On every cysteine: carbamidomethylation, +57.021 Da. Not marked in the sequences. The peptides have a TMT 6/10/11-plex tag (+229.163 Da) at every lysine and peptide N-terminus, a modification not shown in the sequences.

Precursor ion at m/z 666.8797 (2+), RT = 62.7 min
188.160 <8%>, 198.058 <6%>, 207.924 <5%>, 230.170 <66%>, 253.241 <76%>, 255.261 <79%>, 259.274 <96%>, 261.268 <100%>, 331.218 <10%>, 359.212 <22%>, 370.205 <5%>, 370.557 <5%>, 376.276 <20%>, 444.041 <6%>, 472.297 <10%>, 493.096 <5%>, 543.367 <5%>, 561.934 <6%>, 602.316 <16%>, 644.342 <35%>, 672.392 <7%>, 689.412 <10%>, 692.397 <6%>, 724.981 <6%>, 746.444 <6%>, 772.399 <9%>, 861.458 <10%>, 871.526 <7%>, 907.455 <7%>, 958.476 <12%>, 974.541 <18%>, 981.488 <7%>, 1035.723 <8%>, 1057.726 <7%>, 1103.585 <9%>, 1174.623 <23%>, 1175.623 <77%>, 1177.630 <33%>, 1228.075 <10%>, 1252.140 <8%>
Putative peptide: ELGDQANK
Confidence: probable
Other contenders: n/a
Mods: only the fixed ones | Monoisotopic mass: 1331.7451 Da | Precursor error: -0.2 ppm | Explained intensity: 25% | Bonds covered: 5 of 7 | Order not fixed by the main ion series: G3-D4, A6-N7
What each peak is:
230.17  tag ion
331.22  a1
359.21  b1
376.28  y1
472.30  b2
644.34  b4
672.39  y4-NH3
689.41  y4
772.40  b5
861.46  y6
974.54  y7

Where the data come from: This one is from Mytilus galloprovincialis. Recorded for this sample: run type: fraction series; material: gills; mixed conditions: control, solvent control (acetone) and TDCPP 10 µg/L at 7 and 28 days; extract: high pH reversed-phase peptide fraction; fraction: fraction 3. The proteins were cleaved with trypsin. The peptides were measured on LTQ Orbitrap Elite.